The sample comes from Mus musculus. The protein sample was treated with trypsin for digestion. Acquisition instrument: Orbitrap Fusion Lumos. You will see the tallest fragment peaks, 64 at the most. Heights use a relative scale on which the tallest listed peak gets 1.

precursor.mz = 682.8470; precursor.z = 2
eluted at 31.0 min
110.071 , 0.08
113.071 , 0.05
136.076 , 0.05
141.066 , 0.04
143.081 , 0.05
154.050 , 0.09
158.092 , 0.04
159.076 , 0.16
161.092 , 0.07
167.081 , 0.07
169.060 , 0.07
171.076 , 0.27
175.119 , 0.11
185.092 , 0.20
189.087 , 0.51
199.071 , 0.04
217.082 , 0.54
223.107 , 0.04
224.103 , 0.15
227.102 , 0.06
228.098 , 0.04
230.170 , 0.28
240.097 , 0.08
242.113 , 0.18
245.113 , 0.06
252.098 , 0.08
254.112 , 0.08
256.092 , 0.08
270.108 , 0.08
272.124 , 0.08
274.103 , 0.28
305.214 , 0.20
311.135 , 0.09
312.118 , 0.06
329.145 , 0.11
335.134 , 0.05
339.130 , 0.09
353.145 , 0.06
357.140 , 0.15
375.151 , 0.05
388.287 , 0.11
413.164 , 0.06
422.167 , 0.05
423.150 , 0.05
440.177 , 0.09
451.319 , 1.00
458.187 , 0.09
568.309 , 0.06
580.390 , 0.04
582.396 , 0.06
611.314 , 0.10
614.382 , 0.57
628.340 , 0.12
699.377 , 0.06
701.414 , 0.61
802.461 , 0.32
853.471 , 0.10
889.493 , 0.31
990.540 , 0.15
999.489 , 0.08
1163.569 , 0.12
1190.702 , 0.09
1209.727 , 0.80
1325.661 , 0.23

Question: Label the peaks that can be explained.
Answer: 136.076 Y immonium, 141.066 internal GT-H2O, 159.076 internal GT, 189.087 a2, 199.071 b2-H2O, 217.082 b2, 256.092 b3-H2O, 274.103 b3, 305.214 tag ion, 357.140 b4-H2O, 375.151 b4, 451.319 y1, 458.187 b5-H2O, 614.382 y2, 701.414 y3, 802.461 y4, 889.493 y5, 990.540 y6

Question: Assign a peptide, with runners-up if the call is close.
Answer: SEGTTSTSYK[+304.2071]
P(correct): 0.99

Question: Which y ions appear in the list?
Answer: y1, y2, y3, y4, y5 and y6.

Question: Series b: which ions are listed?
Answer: b2, b3 and b4.

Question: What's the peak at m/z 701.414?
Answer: m/z 701.414 is labelled y3, which refers to the last 3 residues (SYK), charge 1+.

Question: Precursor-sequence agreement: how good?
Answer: +0.2 ppm, based on a calculated m/z of 682.8469.